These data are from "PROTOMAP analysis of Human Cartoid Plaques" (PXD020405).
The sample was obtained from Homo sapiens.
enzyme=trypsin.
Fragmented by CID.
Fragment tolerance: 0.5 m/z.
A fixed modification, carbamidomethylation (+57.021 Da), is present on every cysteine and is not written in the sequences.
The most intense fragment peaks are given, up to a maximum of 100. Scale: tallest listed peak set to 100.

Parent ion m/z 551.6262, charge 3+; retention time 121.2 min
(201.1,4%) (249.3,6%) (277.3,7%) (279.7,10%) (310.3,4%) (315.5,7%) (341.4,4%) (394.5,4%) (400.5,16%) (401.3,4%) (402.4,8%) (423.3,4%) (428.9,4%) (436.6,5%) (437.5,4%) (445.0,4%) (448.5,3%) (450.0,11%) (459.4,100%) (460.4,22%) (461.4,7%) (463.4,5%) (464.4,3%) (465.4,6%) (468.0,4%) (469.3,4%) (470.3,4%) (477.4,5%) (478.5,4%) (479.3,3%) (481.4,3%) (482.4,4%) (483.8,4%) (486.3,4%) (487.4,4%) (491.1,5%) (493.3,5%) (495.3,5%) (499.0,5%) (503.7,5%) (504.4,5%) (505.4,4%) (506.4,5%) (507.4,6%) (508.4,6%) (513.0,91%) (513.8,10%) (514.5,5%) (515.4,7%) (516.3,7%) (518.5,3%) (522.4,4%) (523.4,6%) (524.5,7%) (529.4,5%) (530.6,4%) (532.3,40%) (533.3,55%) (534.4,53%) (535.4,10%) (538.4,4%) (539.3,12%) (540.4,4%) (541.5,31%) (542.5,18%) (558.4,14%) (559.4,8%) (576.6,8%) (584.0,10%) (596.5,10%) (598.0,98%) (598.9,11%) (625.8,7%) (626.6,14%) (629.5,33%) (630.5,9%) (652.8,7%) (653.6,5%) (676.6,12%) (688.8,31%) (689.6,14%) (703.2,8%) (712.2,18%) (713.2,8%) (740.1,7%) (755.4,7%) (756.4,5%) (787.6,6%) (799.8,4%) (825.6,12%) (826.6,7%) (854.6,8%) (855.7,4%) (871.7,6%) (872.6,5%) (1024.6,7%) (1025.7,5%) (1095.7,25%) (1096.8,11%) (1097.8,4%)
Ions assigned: y3+ +NLR (402.4) | y4+ +G (459.4) | y5+ +V (558.4) | y5++ (279.7) | y6+ +A (629.5) | y7++ +K[+42.0106] (400.5) | y8++ +V (450.0) | y12++ (688.8) | b2+ +YL (277.3) | b6+ (755.4) | b8+ +VK[+42.0106] (1024.6) | b8++ (513.0) | b9+ +A (1095.7) | b10++ +V (598.0) | b11++ +G (626.6) | b9-H2O++ (539.3) | y4+ isotope (460.4) | y6+ isotope (630.5) | b8+ isotope (1025.7) | b9+ isotope (1096.8)
Sequence: YLGEEYVK[+42.0106]AVGNLR, 0.90
Modifications: acetylation on K8 | Formula: C75H117N19O23 | Bonds covered: 7 of 13 | Protein match: Serotransferrin (TF, P02787) | Location: 669-682